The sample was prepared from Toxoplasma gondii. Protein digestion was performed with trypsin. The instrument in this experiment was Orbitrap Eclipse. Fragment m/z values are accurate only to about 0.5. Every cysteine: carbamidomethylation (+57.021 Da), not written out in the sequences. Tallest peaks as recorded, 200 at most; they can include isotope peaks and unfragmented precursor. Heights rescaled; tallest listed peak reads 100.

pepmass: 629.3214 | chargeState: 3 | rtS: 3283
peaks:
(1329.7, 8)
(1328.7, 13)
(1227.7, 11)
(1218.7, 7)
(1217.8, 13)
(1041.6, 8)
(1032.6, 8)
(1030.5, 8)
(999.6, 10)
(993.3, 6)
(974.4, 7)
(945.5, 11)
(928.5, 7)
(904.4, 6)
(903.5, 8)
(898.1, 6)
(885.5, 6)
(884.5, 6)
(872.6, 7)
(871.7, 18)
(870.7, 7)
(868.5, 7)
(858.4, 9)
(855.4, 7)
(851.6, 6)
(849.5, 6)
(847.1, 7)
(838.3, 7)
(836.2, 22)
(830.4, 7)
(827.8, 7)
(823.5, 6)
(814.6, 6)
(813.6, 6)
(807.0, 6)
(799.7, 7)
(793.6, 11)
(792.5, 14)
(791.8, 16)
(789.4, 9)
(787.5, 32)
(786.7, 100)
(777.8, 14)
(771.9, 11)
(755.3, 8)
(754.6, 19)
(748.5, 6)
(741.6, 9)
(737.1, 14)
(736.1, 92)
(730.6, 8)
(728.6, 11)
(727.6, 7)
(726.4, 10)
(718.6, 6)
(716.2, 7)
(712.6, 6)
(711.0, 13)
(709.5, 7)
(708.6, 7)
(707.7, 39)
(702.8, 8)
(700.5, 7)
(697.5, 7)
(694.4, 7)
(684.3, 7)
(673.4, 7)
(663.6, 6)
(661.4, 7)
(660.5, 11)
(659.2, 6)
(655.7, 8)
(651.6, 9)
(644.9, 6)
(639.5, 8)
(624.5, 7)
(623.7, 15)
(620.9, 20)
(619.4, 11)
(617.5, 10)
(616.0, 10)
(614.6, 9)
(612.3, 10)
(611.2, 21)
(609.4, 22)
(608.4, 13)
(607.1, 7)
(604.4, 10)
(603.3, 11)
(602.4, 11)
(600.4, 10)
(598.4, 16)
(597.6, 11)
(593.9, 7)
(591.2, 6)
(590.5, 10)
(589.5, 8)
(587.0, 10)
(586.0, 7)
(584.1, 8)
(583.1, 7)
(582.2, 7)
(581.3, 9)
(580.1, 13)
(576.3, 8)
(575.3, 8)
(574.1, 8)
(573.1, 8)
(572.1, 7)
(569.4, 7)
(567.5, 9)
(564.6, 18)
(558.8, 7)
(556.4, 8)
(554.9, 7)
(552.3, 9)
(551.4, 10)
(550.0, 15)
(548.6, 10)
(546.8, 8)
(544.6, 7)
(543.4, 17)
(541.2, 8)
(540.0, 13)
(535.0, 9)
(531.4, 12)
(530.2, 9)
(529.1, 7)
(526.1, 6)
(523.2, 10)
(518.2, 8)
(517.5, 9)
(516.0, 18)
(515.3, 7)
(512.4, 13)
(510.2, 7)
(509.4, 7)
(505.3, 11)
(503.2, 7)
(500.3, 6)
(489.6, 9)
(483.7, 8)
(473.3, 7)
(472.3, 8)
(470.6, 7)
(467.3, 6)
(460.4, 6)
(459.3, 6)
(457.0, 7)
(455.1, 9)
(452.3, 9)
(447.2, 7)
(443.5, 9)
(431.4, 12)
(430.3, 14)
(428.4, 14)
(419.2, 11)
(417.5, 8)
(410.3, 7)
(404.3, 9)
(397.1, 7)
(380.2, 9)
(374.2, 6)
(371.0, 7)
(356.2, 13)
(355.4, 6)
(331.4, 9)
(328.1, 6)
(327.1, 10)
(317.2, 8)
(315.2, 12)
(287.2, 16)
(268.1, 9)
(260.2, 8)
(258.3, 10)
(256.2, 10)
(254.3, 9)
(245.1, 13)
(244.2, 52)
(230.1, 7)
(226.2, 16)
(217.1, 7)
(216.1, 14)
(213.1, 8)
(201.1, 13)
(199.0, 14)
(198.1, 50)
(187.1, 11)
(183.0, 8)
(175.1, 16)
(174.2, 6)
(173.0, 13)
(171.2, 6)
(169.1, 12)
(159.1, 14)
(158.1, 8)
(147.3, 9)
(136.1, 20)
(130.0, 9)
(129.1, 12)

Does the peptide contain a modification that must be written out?
No, nothing to report.

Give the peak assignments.
147.3 y1
244.2 y2
430.3 y3
543.4 y4
903.5 y7
1032.6 y8
609.4 y10²⁺
707.7 y12²⁺
736.1 y13²⁺
786.7 y14²⁺
836.2 y15²⁺
871.7 y16²⁺
216.1 b3
315.2 b4
726.4 b9
226.2 y2-H2O
198.1 b3-H2O
159.1 W immonium
544.6 y4 M+1
904.4 y7 M+1

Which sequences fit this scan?
GSAVTGPVGKECAELWPK (0.99)